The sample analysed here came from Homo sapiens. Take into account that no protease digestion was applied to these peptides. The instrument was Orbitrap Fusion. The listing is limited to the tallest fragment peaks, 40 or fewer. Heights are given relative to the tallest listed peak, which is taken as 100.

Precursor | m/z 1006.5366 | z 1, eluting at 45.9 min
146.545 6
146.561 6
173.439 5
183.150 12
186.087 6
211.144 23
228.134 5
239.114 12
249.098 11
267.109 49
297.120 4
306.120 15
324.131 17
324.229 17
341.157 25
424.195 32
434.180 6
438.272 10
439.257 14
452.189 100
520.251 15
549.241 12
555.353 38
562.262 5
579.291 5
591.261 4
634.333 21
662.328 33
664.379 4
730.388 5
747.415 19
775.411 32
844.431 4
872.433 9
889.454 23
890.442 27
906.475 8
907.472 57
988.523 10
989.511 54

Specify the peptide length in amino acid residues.
The peptide has 9 residues.

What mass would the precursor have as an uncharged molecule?
The calculation (m/z − 1.00728) × 1 returns 1005.529 Da.

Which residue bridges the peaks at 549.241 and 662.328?
Gap of 113.087 observed, consistent with residue mass 113.084 for leucine or isoleucine (L/I).

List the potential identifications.
1) HEGQPLLNV [high]

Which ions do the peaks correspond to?
183.150	int. PL-CO
186.087	int. GQ
211.144	int. PL
228.134	int. LN
239.114	a(2)
267.109	b(2)
324.131	b(3)
324.229	int. PLL
424.195	a(4)
434.180	b(4)-H2O
438.272	int. PLLN
452.189	b(4)
549.241	b(5)
555.353	y(5)
634.333	a(6)
662.328	b(6)
747.415	a(7)
775.411	b(7)
872.433	b(8)-NH3
889.454	b(8)
988.523	precursor-H2O
989.511	precursor-NH3